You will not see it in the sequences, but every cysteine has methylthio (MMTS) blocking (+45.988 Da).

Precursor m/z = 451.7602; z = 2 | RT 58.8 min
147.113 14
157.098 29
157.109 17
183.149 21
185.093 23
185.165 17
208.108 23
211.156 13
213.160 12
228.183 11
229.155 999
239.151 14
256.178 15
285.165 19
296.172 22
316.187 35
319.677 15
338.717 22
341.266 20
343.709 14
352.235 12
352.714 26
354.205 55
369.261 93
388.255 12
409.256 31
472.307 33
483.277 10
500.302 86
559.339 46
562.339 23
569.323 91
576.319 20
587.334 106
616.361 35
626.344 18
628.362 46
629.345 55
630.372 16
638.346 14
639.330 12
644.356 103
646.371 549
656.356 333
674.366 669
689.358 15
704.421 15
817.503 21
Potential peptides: {"RVIMSSPL": 0.95}
Modified residues: none
Monoisotopic mass: 901.5055 Da
Error: +0.4 ppm
Explained intensity: 83%
Backbone bonds with an ion: 5 of 7
Measured neutral mass: 901.506 Da
Residues the ladder does not order: R1-V2, P7-L8
Interpreted peaks: internal-SP-CO (157.10), internal-SP (185.09), internal-VI-CO (185.17), internal-VI (213.16), a2+ (228.18), y2+ (229.16), b2-NH3+ (239.15), b2+ (256.18), b5-H2O++ (285.17), y3+ (316.19), a3+ (341.27), b3-NH3+ (352.24), b3+ (369.26), a4+ (472.31), b4-NH3+ (483.28), b4+ (500.30), a5+ (559.34), b5-H2O+ (569.32), b5+ (587.33), a6+ (646.37), b6-H2O+ (656.36), b6+ (674.37)

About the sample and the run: Source organism: Arabidopsis thaliana. Sample conditions: strain: Col-0; material: seedlings, 7-day-old; extract: streptavidin pull-down of biotinylated proteins, on-bead trypsin digest. Cleavage enzyme: trypsin. The instrument in this experiment was Orbitrap Exploris 480; ions were fragmented by HCD.